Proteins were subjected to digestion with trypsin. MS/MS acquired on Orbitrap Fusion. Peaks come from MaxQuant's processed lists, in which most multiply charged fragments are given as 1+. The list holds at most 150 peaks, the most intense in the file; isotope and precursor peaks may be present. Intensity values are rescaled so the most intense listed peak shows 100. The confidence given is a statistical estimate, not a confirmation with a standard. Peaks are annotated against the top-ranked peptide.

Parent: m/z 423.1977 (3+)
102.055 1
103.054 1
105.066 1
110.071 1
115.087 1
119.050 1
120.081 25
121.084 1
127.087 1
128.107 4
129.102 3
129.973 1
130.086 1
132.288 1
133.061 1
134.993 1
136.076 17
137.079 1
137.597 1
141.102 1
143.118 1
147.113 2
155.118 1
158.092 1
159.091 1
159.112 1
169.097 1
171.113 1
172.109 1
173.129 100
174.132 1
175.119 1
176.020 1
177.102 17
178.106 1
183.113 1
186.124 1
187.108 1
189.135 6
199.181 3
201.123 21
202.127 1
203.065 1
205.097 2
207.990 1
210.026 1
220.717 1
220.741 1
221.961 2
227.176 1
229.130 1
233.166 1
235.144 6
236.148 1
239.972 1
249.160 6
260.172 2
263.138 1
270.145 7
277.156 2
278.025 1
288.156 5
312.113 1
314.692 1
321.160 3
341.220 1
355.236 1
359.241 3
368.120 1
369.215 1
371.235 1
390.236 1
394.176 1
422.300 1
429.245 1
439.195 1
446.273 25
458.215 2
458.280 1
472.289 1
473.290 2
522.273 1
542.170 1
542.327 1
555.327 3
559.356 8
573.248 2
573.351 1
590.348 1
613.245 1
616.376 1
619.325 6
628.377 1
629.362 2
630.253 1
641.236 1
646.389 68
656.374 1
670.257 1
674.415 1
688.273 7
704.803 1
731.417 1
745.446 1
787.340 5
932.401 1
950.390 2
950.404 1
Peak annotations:
mz,ion
110.071,Imm-H
120.081,Imm-F
121.084,Imm-F isotope
129.102,y1-H2O
130.086,y1-NH3
136.076,Imm-Y
137.079,Imm-Y isotope
147.113,y1
177.102,a2
178.106,a2 isotope
205.097,b2
321.160,y2
368.120,internal-DDH
394.176,y6^2
458.215,y3
542.170,internal-DDHC[Propionamide]
573.248,y4
670.257,y5-H2O
688.273,y5
787.340,y6
932.401,y7-H2O
950.404,y7
Peptide call: GFIYVDDHC[Propionamide]K
Conf.: 75%
Not ruled out: nothing close
Observed mass: 1266.571 Da